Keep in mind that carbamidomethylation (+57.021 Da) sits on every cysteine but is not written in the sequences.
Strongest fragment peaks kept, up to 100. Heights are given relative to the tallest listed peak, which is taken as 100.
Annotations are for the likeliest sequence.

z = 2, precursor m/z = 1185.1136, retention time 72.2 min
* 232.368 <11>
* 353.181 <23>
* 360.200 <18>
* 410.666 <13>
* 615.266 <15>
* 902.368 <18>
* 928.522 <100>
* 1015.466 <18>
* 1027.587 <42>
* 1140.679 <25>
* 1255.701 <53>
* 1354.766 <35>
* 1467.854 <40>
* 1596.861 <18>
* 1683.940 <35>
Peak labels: y_4 360.200; y_10 928.522; y_11 1027.587; y_12 1140.679; y_13 1255.701; y_14 1354.766; y_15 1467.854; y_17 1683.940; b_5 615.266; b_8 902.368; b_9 1015.466; b_3-H2O 353.181
Putative IDs:
* EIQEDASELVDLVGADIIVAGGR	probable, 90%
Modified residues: none
Formula: C101H169N27O38
Monoisotopic mass: 2368.2122 Da
Precursor mass error: +0.2 ppm
Bonds covered: 9 of 22
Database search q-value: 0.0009
Neutral mass: 2368.213 Da

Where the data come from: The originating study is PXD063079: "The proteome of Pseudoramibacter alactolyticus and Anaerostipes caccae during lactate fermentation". The study's record names Anaerostipes caccae and Pseudoramibacter alactolyticus. The digesting enzyme was trypsin. Spectra from Q Exactive, fragmentation method HCD.